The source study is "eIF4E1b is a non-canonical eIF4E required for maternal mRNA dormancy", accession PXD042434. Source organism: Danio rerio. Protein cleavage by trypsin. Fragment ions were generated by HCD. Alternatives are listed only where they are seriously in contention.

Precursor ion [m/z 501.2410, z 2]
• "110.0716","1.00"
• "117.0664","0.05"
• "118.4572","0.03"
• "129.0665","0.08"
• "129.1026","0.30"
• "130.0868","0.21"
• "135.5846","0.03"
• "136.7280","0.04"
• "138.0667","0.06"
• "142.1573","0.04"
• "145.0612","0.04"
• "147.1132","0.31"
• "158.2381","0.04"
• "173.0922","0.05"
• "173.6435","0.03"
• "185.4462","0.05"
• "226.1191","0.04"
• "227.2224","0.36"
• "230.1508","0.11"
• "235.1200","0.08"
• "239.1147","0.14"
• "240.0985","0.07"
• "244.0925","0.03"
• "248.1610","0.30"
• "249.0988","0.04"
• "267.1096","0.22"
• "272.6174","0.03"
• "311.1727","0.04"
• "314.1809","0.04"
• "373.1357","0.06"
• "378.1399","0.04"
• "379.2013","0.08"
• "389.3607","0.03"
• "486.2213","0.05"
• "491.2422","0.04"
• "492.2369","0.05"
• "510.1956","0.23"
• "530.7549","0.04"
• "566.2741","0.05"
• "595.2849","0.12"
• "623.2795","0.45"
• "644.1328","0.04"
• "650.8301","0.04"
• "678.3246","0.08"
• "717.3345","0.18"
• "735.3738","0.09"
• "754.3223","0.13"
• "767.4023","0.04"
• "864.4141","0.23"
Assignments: 147.1132 y1 +K; 248.1610 y2 +T; 379.2013 y3 +M; 735.3738 y6 +ENL; 864.4141 y7 +E; 267.1096 b2 +HE; 510.1956 b4 +EN; 623.2795 b5 +L; 754.3223 b6 +M; 129.1026 y1-H2O; 130.0868 y1-NH3; 230.1508 y2-H2O; 249.0988 b2-H2O; 378.1399 b3-H2O; 239.1147 a2; 595.2849 a5; 492.2369 prec-H2O^2+; 244.0925 EN internal; 373.1357 EEN internal; 486.2213 EENL internal; 110.0716 imm(H)
First choice: HEENLMTK, 99%
Elemental formula: C41H68N12O15S
Error: +2.7 ppm
Intensity explained: 71%
Source protein: Large ribosomal subunit protein uL29 (rpl35, Q8JHJ1)
Location: 98-105
Precursor neutral mass: 1000.467 Da